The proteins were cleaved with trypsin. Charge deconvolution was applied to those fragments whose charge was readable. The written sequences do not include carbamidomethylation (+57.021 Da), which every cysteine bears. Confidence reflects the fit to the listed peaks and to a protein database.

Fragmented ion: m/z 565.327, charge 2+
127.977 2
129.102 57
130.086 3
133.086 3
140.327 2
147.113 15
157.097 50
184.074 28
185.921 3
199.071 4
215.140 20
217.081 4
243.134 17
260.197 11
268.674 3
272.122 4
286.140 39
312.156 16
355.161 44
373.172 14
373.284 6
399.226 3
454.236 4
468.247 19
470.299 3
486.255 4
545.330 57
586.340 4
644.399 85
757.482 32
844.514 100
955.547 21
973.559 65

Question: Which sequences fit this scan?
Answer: [+43.0058]-LESLVGDLIK [0.85]; alternatively none of these [0.15]

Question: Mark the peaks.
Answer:
844.514  y8+
644.399  y6+
973.559  y9+
129.102  a1+
545.330  y5+
157.097  b1+
355.161  b3-H2O+
286.140  b2+
757.482  y7+
955.547  y9-H2O+
468.247  b4-H2O+
147.113  y1+
373.172  b3+
260.197  y2+
373.284  y3+
217.081  int. ES
199.071  int. ES-H2O
272.122  int. VGD
486.255  b4+
470.299  y4-H2O+
399.226  int. GDLI
130.086  y1-NH3+

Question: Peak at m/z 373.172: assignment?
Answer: The ion at m/z 373.172 is b3+, corresponding to the first 3 residues (LES), charge 1+.

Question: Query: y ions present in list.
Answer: y1, y2, y3, y5, y6, y7, y8 and y9.